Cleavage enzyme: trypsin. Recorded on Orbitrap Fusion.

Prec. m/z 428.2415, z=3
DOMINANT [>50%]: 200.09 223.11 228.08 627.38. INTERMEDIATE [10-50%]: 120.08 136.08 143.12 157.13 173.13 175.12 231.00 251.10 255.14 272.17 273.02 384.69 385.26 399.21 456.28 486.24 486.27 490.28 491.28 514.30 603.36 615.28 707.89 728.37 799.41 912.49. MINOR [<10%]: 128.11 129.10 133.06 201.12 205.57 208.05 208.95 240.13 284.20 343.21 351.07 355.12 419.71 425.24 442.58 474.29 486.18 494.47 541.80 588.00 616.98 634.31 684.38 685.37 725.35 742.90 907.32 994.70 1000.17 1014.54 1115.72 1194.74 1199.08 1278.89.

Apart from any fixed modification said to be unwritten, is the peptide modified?
The answer is no.

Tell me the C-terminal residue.
Arginine [R].

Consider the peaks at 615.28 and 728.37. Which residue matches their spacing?
Gap 113.09: leucine or isoleucine (L/I), residue mass 113.08.

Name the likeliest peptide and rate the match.
VTGILALESSHR
Probability: 0.99

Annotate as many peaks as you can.
173.13 = a2+; 175.12 = y1+; 201.12 = b2+; 240.13 = b3-H2O+; 284.20 = int. GIL; 399.21 = y3+; 486.24 = y4+; 541.80 = y10++; 615.28 = y5+; 728.37 = y6+; 799.41 = y7+; 912.49 = y8+

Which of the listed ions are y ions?
y1, y3, y4, y5, y6, y7, y8 and y10.

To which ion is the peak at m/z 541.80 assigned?
The ion observed at m/z 541.80 is y10++. It represents the last 10 residues (GILALESSHR), charge 2+.

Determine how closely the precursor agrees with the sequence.
By calculation the m/z is 428.2420, which means an error of -1.1 ppm.